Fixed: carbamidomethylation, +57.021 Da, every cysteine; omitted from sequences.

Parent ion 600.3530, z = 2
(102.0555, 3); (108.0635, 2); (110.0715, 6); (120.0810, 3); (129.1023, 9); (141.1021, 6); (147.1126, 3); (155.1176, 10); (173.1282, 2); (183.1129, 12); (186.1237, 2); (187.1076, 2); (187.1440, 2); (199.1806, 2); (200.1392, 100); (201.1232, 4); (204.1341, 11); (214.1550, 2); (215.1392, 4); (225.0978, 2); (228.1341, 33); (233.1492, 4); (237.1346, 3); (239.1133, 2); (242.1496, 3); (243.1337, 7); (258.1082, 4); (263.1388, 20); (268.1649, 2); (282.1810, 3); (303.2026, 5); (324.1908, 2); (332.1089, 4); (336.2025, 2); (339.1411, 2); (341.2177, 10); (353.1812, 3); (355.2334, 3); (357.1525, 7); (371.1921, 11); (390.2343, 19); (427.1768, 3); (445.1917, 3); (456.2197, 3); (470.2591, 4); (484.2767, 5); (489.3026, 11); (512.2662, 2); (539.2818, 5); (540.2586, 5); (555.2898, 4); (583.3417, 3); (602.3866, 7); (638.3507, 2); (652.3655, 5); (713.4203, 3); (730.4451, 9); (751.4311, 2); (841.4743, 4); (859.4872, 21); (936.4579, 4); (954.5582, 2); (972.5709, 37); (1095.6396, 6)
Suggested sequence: NILEQIVSVGK - 0.99
PTMs: none | Formula: C53H94N14O17 | Theoretical neutral mass: 1198.6921 Da | Share of listed intensity explained: 69% | Bond coverage: 9 of 10 | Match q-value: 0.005 | Cleavage: one end was not made by the enzyme | Stretches of unproven order: N1-I2
Peak labels: {"102.0555": "immonium E", "129.1023": "y1-H2O", "147.1126": "y1", "186.1237": "y2-H2O", "187.1076": "y2-NH3", "200.1392": "a2", "204.1341": "y2", "214.1550": "internal QI-CO", "215.1392": "internal LE-CO", "228.1341": "b2", "242.1496": "internal QI", "243.1337": "internal LE", "258.1082": "internal EQ", "303.2026": "y3", "324.1908": "b3-NH3", "341.2177": "b3", "353.1812": "internal LEQ-H2O", "371.1921": "internal LEQ", "390.2343": "y4", "470.2591": "b4", "484.2767": "internal ILEQ", "489.3026": "y5", "602.3866": "y6", "713.4203": "y7-NH3", "730.4451": "y7", "841.4743": "y8-H2O", "859.4872": "y8", "954.5582": "y9-H2O", "972.5709": "y9"}

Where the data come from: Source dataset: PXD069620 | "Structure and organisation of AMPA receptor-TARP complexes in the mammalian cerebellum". Organism: Sus scrofa domesticus. The sample: material: cerebellar synaptosome AMPA receptor complexes; treatment: GluA4 nanobody (Nb74) pull-down. Proteins were cut into peptides with trypsin. The instrument in this experiment was Q Exactive Plus; ions were fragmented by HCD.